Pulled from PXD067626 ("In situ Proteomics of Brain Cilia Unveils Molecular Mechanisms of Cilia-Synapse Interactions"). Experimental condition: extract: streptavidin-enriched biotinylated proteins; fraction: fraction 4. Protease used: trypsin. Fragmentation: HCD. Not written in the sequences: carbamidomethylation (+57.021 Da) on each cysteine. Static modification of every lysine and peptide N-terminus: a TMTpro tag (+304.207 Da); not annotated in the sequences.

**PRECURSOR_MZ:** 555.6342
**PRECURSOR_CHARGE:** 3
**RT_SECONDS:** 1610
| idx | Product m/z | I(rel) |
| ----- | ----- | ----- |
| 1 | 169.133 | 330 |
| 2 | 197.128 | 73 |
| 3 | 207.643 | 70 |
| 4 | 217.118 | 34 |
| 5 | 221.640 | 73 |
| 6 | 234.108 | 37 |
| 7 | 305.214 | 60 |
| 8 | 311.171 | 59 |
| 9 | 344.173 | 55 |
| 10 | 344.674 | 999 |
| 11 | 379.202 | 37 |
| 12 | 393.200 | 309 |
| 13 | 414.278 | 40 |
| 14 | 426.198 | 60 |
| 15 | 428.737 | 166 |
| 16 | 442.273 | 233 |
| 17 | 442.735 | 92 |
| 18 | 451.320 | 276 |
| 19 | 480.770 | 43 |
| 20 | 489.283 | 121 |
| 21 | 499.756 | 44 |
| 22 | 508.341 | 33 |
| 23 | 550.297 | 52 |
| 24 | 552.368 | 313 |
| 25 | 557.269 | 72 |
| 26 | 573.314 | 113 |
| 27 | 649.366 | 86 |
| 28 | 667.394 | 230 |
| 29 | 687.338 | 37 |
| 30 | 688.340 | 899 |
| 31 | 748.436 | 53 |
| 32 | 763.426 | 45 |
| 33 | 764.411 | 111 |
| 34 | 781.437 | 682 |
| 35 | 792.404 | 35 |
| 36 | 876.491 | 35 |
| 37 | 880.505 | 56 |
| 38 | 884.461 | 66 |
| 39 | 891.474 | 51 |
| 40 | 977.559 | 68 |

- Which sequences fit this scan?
  HMDPVNDTK
Conf.: high, 99%

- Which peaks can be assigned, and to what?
  451.320 is y1; 552.368 is y2; 667.394 is y3; 781.437 is y4; 880.505 is y5; 977.559 is y6; 489.283 is y6^2; 442.273 is b1; 221.640 is b1^2; 573.314 is b2; 688.340 is b3; 344.674 is b3^2; 393.200 is b4^2; 884.461 is b5; 442.735 is b5^2; 499.756 is b6^2; 557.269 is b7^2; 763.426 is y4-H2O; 764.411 is y4-NH3; 480.770 is y6-NH3^2; 414.278 is a1; 169.133 is internal-PV-CO; 197.128 is internal-PV; 311.171 is internal-PVN; 426.198 is internal-DPVN; 305.214 is whole tag

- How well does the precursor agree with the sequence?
  A theoretical m/z of 555.6356 puts the error at -2.5 ppm.

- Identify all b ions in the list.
  b1, b2, b3, b4, b5, b6 and b7.